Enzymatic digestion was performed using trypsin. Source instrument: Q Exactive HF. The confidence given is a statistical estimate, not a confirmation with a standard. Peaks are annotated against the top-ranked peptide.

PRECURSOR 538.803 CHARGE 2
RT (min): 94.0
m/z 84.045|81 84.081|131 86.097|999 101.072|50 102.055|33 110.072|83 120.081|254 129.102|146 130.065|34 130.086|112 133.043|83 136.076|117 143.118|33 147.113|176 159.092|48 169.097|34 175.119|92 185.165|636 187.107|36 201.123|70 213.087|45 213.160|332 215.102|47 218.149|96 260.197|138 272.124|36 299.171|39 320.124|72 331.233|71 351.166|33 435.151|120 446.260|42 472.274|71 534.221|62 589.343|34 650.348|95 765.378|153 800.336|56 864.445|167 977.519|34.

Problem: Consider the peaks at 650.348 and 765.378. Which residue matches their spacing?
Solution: With a residue mass of 115.027, aspartate (D) matches the gap of 115.030.

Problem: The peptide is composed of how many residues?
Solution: Number of residues: 10.

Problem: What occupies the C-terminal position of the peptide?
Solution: Lysine, symbol K.

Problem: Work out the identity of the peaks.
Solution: y1 at 147.113, y2 at 218.149, y3 at 331.233, y4 at 446.260, y6 at 650.348, y7 at 765.378, y8 at 864.445, y9 at 977.519, b2 at 213.160, y1-H2O at 129.102, y1-NH3 at 130.086, y2-NH3 at 201.123, a2 at 185.165, internal VD-CO at 187.107, internal VD at 215.102, internal VDG at 272.124, internal DGF at 320.124, internal DGFD at 435.151, K-NH3 immonium at 84.081, L/I immonium at 86.097, F immonium at 120.081

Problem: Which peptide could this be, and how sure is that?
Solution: VLVDGFDIAK
Assignment confidence: 99%
Next best: none found

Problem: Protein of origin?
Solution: T-complex protein 1 subunit zeta (LOC100811946, I1N5D5), residues 117 to 126; the same sequence is also encoded elsewhere (other genes: 1).

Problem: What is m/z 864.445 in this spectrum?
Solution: Identity of m/z 864.445: y8 - the last 8 residues (VDGFDIAK), charge 1+.